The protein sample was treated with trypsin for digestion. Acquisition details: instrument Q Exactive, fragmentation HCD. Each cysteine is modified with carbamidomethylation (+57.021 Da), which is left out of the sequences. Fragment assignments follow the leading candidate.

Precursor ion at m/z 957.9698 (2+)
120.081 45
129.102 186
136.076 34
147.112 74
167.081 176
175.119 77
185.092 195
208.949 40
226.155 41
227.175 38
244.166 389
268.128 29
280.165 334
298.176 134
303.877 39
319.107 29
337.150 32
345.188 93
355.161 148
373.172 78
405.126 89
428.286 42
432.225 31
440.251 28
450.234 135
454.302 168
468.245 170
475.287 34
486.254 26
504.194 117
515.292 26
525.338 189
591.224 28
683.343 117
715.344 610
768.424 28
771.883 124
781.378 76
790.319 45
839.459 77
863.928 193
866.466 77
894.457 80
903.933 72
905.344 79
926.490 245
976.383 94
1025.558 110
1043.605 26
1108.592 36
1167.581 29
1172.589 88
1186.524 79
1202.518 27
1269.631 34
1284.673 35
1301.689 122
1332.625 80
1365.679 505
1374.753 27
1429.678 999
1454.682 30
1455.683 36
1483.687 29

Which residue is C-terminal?
K, that is, lysine.

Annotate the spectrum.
{"y1": 147.11, "y2": 244.17, "y4": 454.30, "y5": 525.34, "y7": 768.42, "y8": 839.46, "y9": 926.49, "y10": 1025.56, "y11": 1172.59, "y12": 1332.63, "y13": 1429.68, "y13^2+": 715.34, "y14^2+": 771.88, "y16^2+": 863.93, "b4": 373.17, "b5": 486.25, "y1-18": 129.10, "y2-18": 226.16, "y11-64": 1108.59, "y13-64": 1365.68, "y13-64^2+": 683.34, "b3-18": 268.13, "b4-18": 355.16, "b5-18": 468.25, "int. PS-18": 167.08, "int. PS": 185.09, "int. PSL-18": 280.17, "int. PSL": 298.18, "int. PCM(ox)": 405.13, "int. PCM(ox)V": 504.19, "int. PCM(ox)VS": 591.22}

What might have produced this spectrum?
#1 STPSLPCM(ox)VSAQDAPLPK 99%

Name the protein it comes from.
A-kinase anchor protein 13 (AKAP13, Q12802), residues 1226 to 1243.

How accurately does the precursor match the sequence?
Calculated m/z 957.9686 implies an error of +1.2 ppm.

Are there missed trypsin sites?
No missed sites.

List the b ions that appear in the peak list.
b4 and b5.